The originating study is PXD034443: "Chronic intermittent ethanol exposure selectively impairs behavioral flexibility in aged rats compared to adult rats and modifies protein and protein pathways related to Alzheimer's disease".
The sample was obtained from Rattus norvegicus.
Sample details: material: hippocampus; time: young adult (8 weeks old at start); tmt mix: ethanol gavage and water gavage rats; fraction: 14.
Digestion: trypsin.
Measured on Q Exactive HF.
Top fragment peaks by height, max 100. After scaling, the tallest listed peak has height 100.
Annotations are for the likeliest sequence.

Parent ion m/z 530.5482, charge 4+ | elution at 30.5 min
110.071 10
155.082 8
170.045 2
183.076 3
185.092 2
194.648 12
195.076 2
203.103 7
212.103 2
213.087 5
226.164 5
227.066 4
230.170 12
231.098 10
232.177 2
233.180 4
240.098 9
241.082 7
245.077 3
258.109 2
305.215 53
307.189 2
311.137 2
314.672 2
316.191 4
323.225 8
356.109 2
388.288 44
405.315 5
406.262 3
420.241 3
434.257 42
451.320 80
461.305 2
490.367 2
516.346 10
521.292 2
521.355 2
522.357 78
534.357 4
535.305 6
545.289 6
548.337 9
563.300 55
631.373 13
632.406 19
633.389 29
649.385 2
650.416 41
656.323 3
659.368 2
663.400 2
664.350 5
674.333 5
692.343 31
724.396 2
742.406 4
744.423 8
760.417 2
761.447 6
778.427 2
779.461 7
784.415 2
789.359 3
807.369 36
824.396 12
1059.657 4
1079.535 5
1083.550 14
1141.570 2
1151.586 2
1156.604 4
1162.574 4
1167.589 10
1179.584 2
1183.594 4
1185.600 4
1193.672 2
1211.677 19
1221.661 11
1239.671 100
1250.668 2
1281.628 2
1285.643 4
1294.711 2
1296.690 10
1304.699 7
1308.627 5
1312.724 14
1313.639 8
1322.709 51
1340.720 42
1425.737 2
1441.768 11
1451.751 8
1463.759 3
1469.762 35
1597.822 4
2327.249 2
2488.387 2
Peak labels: 451.320 y1 +K[+304.2071]; 226.164 y1^2; 522.357 y2 +A; 650.416 y3 +Q; 779.461 y4 +E; 434.257 b1 +[+304.2071]-E; 563.300 b2 +E; 692.343 b3 +E; 807.369 b4 +D; 1239.671 b5 +K[+304.2071]; 1340.720 b6 +T; 1469.762 b7 +E; 1597.822 b8 +Q; 632.406 y3-H2O; 633.389 y3-NH3; 761.447 y4-H2O; 545.289 b2-H2O; 674.333 b3-H2O; 789.359 b4-H2O; 1221.661 b5-H2O; 1322.709 b6-H2O; 1451.751 b7-H2O; 406.262 a1; 535.305 a2; 664.350 a3; 1211.677 a5; 1312.724 a6; 1441.768 a7; 203.103 int. TE-CO; 213.087 int. TE-H2O; 227.066 int. ED-H2O; 231.098 int. TE; 240.098 int. EQ-H2O; 245.077 int. ED; 258.109 int. EQ; 516.346 int. K[+304.2071]T-H2O; 534.357 int. K[+304.2071]T; 548.337 int. DK[+304.2071]; 631.373 int. DK[+304.2071]T-H2O; 649.385 int. DK[+304.2071]T; 663.400 int. K[+304.2071]TE; 778.427 int. EDK[+304.2071]T; 305.215 tag ion
Match: [+304.2071]-EEEDK[+304.2071]TEQAK[+304.2071], 0.99
Modified residues: a TMTpro tag on the N-terminus, a TMTpro tag on K5 and a TMTpro tag on K10
Share of listed intensity explained: 75%
Measured neutral mass: 2118.164 Da
Order not shown by the fragments: none